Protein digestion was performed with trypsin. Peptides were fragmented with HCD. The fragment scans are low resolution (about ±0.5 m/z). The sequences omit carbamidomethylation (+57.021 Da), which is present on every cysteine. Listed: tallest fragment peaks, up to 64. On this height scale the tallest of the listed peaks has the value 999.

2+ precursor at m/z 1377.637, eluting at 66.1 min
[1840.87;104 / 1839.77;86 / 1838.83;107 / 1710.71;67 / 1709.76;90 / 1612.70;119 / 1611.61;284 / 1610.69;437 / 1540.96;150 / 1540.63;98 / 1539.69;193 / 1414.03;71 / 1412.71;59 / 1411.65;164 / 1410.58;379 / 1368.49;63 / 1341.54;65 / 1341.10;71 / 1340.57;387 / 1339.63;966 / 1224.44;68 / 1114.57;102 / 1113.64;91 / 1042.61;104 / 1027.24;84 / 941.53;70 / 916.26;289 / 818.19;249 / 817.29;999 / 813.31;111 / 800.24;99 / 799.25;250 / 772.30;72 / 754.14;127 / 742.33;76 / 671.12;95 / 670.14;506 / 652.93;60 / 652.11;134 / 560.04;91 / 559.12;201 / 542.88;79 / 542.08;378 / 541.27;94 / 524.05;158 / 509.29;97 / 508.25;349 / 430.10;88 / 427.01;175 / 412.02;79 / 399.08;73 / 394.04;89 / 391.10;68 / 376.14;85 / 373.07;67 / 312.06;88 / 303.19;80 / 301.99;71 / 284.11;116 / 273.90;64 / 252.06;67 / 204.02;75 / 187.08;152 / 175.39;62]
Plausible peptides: {"[-17.0265]-QEGEDQFVEVAEAPEATQASFPVHR": 0.99}
Formula: C120H176N32O43; Explained intensity: 75%; Bond coverage: 16 of 24; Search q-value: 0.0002
Ion assignments:
- 817.29: b7+
- 1339.63: y12+
- 670.14: b6+
- 1610.69: y15+
- 1340.57: y12+ iso1
- 1410.58: y13+
- 542.08: b5+
- 508.25: y4+
- 916.26: b8+
- 1611.61: y15+ iso1
- 799.25: b7-H2O+
- 818.19: b7+ iso1
- 1539.69: y14+
- 427.01: b4+
- 1411.65: y13+ iso1
- 524.05: b5-H2O+
- 652.11: b6-H2O+
- 813.31: y7+
- 1838.83: y17+
- 1540.63: y14+ iso1
- 509.29: y4+ iso1
- 671.12: b6+ iso1
- 1113.64: y10+
- 1709.76: y16+
- 394.04: y3-NH3+
- 312.06: y2+
- 1839.77: y17+ iso1
- 1027.24: b9-H2O+
- 542.88: b5+ iso1
- 742.33: y6+
- 399.08: a4+
- 941.53: y8+
- 1224.44: y11-H2O+
- 1710.71: y16+ iso1
- 1368.49: parent-H2O++
- 652.93: b6-H2O+ iso1